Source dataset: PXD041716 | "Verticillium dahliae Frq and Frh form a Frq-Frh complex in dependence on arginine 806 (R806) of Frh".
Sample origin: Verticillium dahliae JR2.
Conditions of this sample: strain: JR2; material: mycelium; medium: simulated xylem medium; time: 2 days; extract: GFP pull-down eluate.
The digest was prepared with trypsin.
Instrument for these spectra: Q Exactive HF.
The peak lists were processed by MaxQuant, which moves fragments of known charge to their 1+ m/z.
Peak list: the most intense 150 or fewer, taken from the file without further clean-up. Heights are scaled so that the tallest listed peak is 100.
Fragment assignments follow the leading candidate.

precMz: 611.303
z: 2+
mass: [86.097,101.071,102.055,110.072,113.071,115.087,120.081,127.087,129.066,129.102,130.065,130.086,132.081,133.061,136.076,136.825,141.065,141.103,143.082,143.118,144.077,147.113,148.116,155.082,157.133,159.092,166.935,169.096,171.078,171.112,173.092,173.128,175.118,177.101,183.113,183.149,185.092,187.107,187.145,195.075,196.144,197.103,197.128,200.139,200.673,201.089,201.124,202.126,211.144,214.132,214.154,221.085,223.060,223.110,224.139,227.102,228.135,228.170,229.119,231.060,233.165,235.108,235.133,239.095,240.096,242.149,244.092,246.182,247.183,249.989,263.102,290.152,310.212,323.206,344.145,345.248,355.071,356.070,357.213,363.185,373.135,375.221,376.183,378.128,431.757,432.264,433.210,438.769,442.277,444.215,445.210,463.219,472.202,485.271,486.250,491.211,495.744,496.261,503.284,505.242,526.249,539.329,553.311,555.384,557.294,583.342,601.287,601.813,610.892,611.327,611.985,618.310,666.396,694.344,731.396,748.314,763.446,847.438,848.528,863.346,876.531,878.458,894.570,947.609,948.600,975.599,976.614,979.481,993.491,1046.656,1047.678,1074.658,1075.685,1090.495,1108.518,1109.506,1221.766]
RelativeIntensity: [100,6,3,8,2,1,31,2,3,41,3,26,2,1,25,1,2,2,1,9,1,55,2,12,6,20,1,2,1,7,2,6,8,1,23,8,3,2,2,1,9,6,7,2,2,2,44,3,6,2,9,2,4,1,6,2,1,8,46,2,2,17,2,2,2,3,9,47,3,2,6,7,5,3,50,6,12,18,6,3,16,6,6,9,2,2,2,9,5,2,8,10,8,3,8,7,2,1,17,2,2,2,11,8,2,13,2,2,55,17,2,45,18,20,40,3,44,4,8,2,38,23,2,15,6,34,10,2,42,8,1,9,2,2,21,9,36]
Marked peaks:
147.11 y1
246.18 y2
375.22 y3
503.28 y4
618.31 y5
731.40 y6
878.46 y7
993.49 y8
1108.52 y9
229.12 b2
344.15 b3
491.21 b4
129.10 y1-H2O
130.09 y1-NH3
228.17 y2-H2O
357.21 y3-H2O
485.27 y4-H2O
601.29 y5-NH3
201.12 a2
463.22 a4
231.06 int DD
235.11 int DF-CO
244.09 int DQ
263.10 int DF
373.14 int DQE
378.13 int DDF
472.20 int DQEV
86.10 Imm-L/I
101.07 Imm-Q
102.06 Imm-E
120.08 Imm-F
148.12 y1 isotope
202.13 a2 isotope
247.18 y2 isotope
Peptide call: LDDFIDQEVK (prob. 99%)
Chemical formula: C54H84N12O20; Monoisotopic mass: 1220.5925 Da; Cleavages seen: 9 of 9; Protein: Translation initiation factor RLI1 (BJF96_g2267, A0A2J8FH01); Neutral mass: 1220.591 Da